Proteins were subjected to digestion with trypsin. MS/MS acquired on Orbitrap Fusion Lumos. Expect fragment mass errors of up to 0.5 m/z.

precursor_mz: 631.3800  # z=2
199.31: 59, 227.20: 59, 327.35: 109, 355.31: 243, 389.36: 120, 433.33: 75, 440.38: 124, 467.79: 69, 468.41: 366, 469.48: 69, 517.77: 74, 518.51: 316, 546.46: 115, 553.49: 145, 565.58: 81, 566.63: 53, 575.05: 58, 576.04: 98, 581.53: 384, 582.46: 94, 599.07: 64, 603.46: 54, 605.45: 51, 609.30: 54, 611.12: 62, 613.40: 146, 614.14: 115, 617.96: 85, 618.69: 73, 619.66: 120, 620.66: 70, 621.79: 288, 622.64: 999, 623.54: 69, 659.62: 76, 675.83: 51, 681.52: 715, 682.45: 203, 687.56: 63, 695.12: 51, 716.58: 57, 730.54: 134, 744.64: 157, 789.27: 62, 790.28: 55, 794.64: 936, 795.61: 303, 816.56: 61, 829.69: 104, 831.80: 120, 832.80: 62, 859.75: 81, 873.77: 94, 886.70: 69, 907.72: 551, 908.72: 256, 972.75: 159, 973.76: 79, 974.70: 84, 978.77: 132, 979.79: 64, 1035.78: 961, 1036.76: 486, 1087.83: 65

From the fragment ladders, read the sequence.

The precursor has m/z 631.3800 and charge 2+, which gives a neutral mass of 1260.745 Da.

y ladder, read from the C-terminal end, beginning with water plus a proton (19.018):
y? 389.36: +370.34 = a gap that this step does not resolve
y? 518.51: +129.15 = E
y? 681.52: +163.01 = Y
y? 794.64: +113.12 = L/I
y? 907.72: +113.08 = L/I
y? 978.77: +71.05 = A
y? 1035.78: +57.01 = G
MH+ - last y ion: 225.97 = a gap (could be E + P, or L/I + L/I, in either order)

We read the b series from the N-terminus, starting from a proton (1.007):
b2 227.20: +226.19 = a gap (could be E + P, or L/I + L/I, in either order)
b? 355.31: +128.11 = a gap (could be K/Q, or A + G, in either order)
b? 468.41: +113.10 = L/I
b? 581.53: +113.12 = L/I
b? 744.64: +163.11 = Y
b? 873.77: +129.13 = E
b? 974.70: +100.93 = T
b? 1087.83: +113.13 = L/I
Whole peptide (MH+, less water) minus the last b ion: 155.91 = R

From these steps alone: [226.19 Da]GALLYETLR. L is written for L/I.

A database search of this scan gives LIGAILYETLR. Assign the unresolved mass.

- LI: calculated 226.168, observed 226.19
Its calculated mass is 1260.744 Da, and the precursor gives 1260.745.

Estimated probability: 0.99
Assigned peaks: 389.36 (y_3 +TLR), 518.51 (y_4 +E), 681.52 (y_5 +Y), 794.64 (y_6 +L), 907.72 (y_7 +I), 978.77 (y_8 +A), 1035.78 (y_9 +G), 575.05 (y_10(2+) +I), 227.20 (b_2 +LI), 355.31 (b_4 +GA), 468.41 (b_5 +I), 581.53 (b_6 +L), 744.64 (b_7 +Y), 873.77 (b_8 +E), 974.70 (b_9 +T), 1087.83 (b_10 +L), 199.31 (a_2), 327.35 (a_4), 622.64 (p-H2O(2+)), 469.48 (b_5+i), 582.46 (b_6+i), 682.45 (y_5+i), 795.61 (y_6+i), 908.72 (y_7+i), 979.79 (y_8+i), 1036.76 (y_9+i)